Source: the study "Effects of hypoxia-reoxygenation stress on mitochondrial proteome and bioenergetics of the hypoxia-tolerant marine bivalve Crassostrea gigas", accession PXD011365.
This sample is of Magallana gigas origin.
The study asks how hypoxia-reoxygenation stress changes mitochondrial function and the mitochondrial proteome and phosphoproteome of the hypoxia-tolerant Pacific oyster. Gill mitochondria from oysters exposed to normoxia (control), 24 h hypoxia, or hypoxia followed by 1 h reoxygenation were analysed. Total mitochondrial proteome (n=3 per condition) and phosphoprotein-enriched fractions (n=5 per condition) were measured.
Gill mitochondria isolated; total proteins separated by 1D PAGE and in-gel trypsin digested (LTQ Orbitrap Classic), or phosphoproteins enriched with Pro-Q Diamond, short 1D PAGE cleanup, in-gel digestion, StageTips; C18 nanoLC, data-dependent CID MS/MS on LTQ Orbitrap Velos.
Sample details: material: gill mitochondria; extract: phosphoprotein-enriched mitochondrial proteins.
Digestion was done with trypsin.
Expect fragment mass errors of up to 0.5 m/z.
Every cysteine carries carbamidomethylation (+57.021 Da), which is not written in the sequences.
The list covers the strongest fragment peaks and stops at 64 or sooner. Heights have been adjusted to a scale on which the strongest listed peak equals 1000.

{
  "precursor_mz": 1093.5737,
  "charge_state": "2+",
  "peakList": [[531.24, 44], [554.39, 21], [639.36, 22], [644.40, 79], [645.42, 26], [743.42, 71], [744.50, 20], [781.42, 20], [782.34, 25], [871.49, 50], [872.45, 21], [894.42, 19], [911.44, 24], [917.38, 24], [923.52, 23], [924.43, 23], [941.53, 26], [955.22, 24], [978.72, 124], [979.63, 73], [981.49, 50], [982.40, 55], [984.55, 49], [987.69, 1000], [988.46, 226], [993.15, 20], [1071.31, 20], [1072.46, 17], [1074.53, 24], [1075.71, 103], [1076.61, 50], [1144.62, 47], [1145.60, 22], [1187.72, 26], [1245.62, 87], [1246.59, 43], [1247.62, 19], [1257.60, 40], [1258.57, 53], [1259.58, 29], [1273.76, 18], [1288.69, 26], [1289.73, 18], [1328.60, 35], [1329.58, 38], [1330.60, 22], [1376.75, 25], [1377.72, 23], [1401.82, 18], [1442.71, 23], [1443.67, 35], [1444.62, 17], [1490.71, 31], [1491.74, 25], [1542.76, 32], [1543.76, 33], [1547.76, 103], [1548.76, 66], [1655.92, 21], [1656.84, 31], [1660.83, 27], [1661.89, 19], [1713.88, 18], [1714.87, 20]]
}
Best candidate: VLPTDIGNMTCLQVLNLER
Confidence: 0.99
Modifications: only the fixed ones
Theoretical neutral mass: 2185.1235 Da
Error: +4.3 ppm
Explained intensity: 65%
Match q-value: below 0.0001
Observed mass: 2185.133 Da
Order not shown by the fragments: V1-L2, P3-D5, N16-R19
Fragment ions:
* 531.24 = y4+
* 644.40 = y5+
* 743.42 = y6+
* 871.49 = y7+
* 984.55 = y8+
* 1144.62 = y9+
* 1245.62 = y10+
* 1376.75 = y11+
* 1490.71 = y12+
* 1547.76 = y13+
* 1660.83 = y14+
* 987.69 = y17++
* 639.36 = b6+
* 941.53 = b9+
* 1443.67 = b13+
* 1542.76 = b14+
* 1655.92 = b15+
* 978.72 = y17-H2O++
* 923.52 = b9-H2O+
* 924.43 = b9-NH3+
* 782.34 = a8+
* 645.42 = y5+ 13C
* 744.50 = y6+ 13C
* 872.45 = y7+ 13C
* 1145.60 = y9+ 13C
* 1246.59 = y10+ 13C
* 1377.72 = y11+ 13C
* 1444.62 = b13+ 13C
* 1491.74 = y12+ 13C
* 1543.76 = b14+ 13C
* 1548.76 = y13+ 13C
* 1661.89 = y14+ 13C